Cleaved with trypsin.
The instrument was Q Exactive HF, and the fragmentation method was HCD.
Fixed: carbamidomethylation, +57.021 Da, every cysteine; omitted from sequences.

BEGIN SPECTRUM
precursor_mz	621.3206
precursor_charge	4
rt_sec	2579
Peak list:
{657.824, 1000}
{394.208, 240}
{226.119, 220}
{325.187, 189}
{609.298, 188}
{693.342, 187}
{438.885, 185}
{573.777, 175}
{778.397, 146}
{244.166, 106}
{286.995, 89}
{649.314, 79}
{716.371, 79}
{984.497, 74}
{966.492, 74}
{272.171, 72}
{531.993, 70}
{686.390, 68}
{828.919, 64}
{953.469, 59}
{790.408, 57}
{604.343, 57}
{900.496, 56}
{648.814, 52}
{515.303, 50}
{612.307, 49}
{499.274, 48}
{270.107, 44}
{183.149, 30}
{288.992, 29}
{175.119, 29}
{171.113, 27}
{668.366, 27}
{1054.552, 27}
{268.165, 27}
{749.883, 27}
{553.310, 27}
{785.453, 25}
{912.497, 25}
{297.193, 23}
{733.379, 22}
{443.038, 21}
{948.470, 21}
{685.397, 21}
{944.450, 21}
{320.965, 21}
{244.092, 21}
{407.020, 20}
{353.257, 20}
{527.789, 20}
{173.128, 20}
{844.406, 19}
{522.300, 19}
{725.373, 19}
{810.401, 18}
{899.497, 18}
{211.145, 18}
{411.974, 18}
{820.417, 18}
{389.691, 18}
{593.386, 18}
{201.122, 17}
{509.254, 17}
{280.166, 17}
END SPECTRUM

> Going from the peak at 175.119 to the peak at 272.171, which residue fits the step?
Peak-to-peak difference 97.052; matches proline (P), residue mass 97.053.

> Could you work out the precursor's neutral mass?
It is 2481.253 Da, since (m/z − 1.00728) × 4 gives that value.

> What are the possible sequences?
LGPLSAEGTTGLAPAGQTSEESRPR (confidence 99%)

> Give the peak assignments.
175.119 [y(1)], 272.171 [y(2)], 515.303 [y(4)], 573.777 [y(10)²⁺], 609.298 [y(11)²⁺], 657.824 [y(12)²⁺], 438.885 [y(12)³⁺], 693.342 [y(13)²⁺], 749.883 [y(14)²⁺], 778.397 [y(15)²⁺], 828.919 [y(16)²⁺], 171.113 [b(2)], 268.165 [b(3)], 668.366 [b(7)], 725.373 [b(8)], 984.497 [b(11)], 944.450 [y(8)-NH3], 648.814 [y(12)-H2O²⁺], 649.314 [y(12)-NH3²⁺], 820.417 [y(16)-NH3²⁺], 966.492 [b(11)-H2O], 173.128 [int(LS-CO)], 183.149 [int(PL-CO)], 201.122 [int(LS)], 211.145 [int(PL)], 226.119 [int(PAG)]

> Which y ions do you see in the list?
y1, y2, y4, y10, y11, y12, y13, y14, y15 and y16.

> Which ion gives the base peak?
The m/z 657.824 peak is y(12)²⁺, meaning the last 12 residues (PAGQTSEESRPR), charge 2+.

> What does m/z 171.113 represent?
The peak at m/z 171.113 belongs to b(2), i.e. the first 2 residues (LG), charge 1+.

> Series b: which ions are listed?
b2, b3, b7, b8 and b11.